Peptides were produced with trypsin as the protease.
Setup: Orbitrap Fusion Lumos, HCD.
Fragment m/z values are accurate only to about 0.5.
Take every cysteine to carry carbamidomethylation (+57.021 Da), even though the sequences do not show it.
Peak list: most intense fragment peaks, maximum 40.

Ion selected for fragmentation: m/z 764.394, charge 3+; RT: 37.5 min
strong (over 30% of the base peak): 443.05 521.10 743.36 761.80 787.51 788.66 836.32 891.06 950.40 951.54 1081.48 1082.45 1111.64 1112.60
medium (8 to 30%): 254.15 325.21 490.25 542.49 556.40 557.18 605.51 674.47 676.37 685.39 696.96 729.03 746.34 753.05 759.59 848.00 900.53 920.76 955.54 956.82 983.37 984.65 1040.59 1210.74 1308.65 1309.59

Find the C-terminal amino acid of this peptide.
Lysine, symbol K.

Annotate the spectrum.
490.25: y5
676.37: y7
836.32: y8
950.40: y9
1081.48: y10
1308.65: y13
753.05: y15^2+
674.47: b6
787.51: b7
443.05: b8^2+
1040.59: b10
521.10: b10^2+
1111.64: b11
556.40: b11^2+
1210.74: b12
759.59: a7
788.66: b7 13C
951.54: y9 13C
1082.45: y10 13C
1112.60: b11 13C

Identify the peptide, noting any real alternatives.
1) FRISLGLPVGAVMNCADNTGAK: 0.99